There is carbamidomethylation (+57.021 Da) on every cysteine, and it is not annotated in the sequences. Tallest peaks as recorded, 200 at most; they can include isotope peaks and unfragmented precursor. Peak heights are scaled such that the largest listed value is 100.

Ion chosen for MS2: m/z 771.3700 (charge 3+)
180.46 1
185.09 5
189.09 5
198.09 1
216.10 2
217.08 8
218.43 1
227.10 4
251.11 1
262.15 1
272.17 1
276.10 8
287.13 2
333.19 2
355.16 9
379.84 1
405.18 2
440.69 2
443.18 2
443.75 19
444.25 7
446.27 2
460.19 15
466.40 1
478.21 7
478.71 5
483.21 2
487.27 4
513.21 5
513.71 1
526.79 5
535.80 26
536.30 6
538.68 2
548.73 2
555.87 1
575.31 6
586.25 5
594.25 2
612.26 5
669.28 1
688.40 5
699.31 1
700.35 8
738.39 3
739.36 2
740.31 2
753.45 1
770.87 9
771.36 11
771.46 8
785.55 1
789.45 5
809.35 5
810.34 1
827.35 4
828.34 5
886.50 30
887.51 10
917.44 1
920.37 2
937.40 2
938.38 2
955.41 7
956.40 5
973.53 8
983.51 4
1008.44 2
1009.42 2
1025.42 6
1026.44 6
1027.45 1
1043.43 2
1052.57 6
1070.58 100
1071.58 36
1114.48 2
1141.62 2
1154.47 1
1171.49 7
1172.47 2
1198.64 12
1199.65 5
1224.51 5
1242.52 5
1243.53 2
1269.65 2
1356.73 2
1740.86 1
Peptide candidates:
1. SEPEQQEGASAGAPSPTLELASR - near certain
Modifications: none
Molecular formula: C95H154N28O39
Calculated monoisotopic mass: 2311.0928 Da
Species: Homo sapiens
Observed mass: 2311.088 Da
Ion assignments: 1070.58 y10+, 1071.58 y10+ iso1, 886.50 y8+, 535.80 y10++, 443.75 y8++, 1198.64 y12+, 887.51 y8+ iso1, 355.16 internal-PEQ, 973.53 y9+, 217.08 b2+, 1171.49 b12+, 444.25 y8++ iso1, 1025.42 b10-H2O+, 575.31 y5+, 536.30 y10++ iso1, 1052.57 y10-H2O+, 688.40 y6+, 185.09 internal-PS, 956.40 b9+, 789.45 y7+, 828.34 b7+, 612.26 internal-PEQQE, 189.09 a2+, 1242.52 b13+, 526.79 y10-H2O++, 1224.51 b13-H2O+, 1199.65 y12+ iso1, 487.27 y9++, 227.10 internal-EP, 1141.62 y11+, 938.38 b9-H2O+, 1243.53 b13+ iso1, 446.27 y4+, 333.19 y3+, 443.18 b4+, 1043.43 b10+, 287.13 internal-GASA, 216.10 internal-GAS, 669.28 internal-PEQQEG, 262.15 y2+, 198.09 internal-GAS-H2O

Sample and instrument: The sample is from Homo sapiens. The sample: material: exosomes (extracellular vesicles) from AML blasts; clinical group: acute myeloid leukemia; method: LC-MS/MS, Q Exactive. The method of fragmentation was HCD.